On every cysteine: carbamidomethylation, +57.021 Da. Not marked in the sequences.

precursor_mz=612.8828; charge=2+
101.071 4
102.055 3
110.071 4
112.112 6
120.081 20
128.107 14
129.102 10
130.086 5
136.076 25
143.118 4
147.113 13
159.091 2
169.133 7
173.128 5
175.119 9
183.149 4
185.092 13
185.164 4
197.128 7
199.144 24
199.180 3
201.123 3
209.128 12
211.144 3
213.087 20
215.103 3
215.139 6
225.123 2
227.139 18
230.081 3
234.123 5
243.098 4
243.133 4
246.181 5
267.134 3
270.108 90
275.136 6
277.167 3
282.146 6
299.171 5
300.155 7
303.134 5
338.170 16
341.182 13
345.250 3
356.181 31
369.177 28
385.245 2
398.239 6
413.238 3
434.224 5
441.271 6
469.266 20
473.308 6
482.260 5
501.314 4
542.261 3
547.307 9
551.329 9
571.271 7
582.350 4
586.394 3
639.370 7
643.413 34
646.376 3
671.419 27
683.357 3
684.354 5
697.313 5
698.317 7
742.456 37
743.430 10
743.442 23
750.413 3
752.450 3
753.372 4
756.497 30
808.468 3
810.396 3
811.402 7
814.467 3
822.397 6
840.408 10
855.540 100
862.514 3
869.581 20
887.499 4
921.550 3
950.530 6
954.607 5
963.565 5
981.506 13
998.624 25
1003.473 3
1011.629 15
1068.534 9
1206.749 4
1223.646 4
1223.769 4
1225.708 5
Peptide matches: {"[+26.0157]-LSELLGIQVVK": "85%"}
Error: +1.7 ppm; Backbone bonds with an ion: 9 of 10; Measured neutral mass: 1223.751 Da; Order not shown by the fragments: L1-S2
Fragment annotation: immonium Q 101.071 | immonium E 102.055 | a1 112.112 | y1-H2O 129.102 | y1-NH3 130.086 | y1 147.113 | a2 199.144 | b2-H2O 209.128 | b2 227.139 | y2 246.181 | int(GIQ) 299.171 | b3-H2O 338.170 | y3 345.250 | b3 356.181 | int(GIQV) 398.239 | int(ELLG) 413.238 | a4 441.271 | b4 469.266 | y4 473.308 | b5 582.350 | y5 586.394 | b6 639.370 | y6 643.413 | b7 752.450 | y7 756.497 | y8 869.581 | y9 998.624

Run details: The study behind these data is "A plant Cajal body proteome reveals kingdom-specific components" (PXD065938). The specimen is from Nicotiana benthamiana. The study isolates plant Cajal bodies from Nicotiana benthamiana leaves by fluorescence-activated nuclei and particle sorting of coilin-GFP-labelled particles and profiles them by label-free proteomics against nuclear input and negative-control samples. TurboID proximity labelling with Cajal body proteins as baits, against free TurboID, complements the isolated proteome. The deposited runs are search-engine peak list partitions, each pooling spectra from all samples of one experiment. The sample was digested using trypsin. The software merged each recognised isotope cluster into one peak at charge 1.